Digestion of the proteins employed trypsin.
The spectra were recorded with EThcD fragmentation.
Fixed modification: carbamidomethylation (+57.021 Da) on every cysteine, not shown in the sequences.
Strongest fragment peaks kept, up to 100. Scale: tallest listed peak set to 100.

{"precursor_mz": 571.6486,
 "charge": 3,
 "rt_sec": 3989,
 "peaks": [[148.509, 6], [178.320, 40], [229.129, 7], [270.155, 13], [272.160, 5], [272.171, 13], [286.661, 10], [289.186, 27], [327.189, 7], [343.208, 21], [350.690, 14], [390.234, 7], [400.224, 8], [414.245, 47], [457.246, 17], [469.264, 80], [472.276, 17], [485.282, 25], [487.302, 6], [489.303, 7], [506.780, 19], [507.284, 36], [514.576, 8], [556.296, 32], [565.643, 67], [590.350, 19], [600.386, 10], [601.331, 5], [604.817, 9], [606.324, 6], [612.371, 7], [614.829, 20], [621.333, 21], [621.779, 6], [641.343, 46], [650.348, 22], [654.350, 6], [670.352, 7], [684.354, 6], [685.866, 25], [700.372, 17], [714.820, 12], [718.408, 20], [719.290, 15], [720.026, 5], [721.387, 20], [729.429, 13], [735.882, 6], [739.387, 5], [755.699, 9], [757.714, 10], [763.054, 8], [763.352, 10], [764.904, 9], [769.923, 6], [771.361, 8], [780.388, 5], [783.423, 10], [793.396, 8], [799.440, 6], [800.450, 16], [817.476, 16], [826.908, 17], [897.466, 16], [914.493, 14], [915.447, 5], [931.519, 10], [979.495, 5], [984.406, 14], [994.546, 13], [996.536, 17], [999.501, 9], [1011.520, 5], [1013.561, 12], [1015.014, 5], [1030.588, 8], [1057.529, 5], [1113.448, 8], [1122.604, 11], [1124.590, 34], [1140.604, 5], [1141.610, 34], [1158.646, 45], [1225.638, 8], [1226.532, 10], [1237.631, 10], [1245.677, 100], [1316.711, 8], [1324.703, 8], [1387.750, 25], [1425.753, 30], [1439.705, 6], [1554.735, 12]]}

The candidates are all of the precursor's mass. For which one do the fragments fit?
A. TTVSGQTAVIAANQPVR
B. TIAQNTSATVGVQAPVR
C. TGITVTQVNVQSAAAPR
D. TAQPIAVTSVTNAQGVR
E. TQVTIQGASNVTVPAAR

Best fit: C

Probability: 0.99
Peaks accounted for: 272.160 [b3] | 272.171 [y2] | 286.661 [y6++] | 289.186 [c3] | 327.189 [z3] | 343.208 [y3] | 350.690 [y7++] | 390.234 [c4] | 400.224 [y8++] | 414.245 [y4] | 457.246 [y9++] | 469.264 [z5] | 472.276 [b5] | 485.282 [y5] | 489.303 [c5] | 506.780 [y10++] | 556.296 [z6] | 565.643 [precursor-H2O+++] | 590.350 [c6] | 621.333 [y12++] | 684.354 [z7] | 700.372 [y7] | 718.408 [c7] | 721.387 [y14++] | 769.923 [z15++] | 783.423 [z8] | 799.440 [y8] | 800.450 [b8] | 817.476 [c8] | 897.466 [z9] | 914.493 [b9] | 931.519 [c9] | 994.546 [y10-H2O] | 996.536 [z10] | 1013.561 [b10] | 1030.588 [c10] | 1122.604 [y11-H2O] | 1124.590 [z11] | 1140.604 [y11] | 1141.610 [b11] | 1158.646 [c11] | 1225.638 [z12] | 1245.677 [c12] | 1316.711 [c13] | 1324.703 [z13] | 1387.750 [c14] | 1425.753 [z14]